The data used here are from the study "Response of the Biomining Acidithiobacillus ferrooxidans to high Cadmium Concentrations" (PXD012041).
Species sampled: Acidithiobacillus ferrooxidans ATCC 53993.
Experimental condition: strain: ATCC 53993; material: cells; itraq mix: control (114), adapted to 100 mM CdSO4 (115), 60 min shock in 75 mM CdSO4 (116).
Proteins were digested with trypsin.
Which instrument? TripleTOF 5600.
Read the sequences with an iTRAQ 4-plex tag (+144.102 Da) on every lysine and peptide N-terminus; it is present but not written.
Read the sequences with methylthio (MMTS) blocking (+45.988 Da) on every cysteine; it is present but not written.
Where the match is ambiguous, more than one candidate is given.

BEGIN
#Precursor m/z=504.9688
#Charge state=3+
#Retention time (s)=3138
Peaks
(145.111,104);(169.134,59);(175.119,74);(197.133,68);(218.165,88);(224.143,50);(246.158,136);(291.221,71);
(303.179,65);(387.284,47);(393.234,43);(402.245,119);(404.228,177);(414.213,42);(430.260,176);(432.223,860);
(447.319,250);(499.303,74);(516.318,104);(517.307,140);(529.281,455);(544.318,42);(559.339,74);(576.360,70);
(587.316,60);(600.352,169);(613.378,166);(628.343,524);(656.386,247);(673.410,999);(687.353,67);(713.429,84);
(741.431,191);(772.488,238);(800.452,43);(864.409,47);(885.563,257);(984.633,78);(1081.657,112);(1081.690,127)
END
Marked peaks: y1 +R 175.119; y2 +K 447.319; y3 +E 576.360; y4 +P 673.410; y5 +V 772.488; y6 +L 885.563; y7 +V 984.633; y8 +P 1081.690; b1 +T 246.158; b2 +G 303.179; b3 +E 432.223; b4 +P 529.281; b5 +V 628.343; b6 +L 741.431; y3-17 559.339; y4-17 656.386; b3-18 414.213; a1 218.165; a3 404.228; a5 600.352; a6 713.429; prec-17(3+) 499.303; tag ion 145.111
Peptide candidates:
1) TGEPVLVPEKR (99%)
Modifications: only the fixed ones
Error: -4.6 ppm
Bonds covered: 10 of 10
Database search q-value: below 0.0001
Observed mass: 1511.885 Da
Order not shown by the fragments: none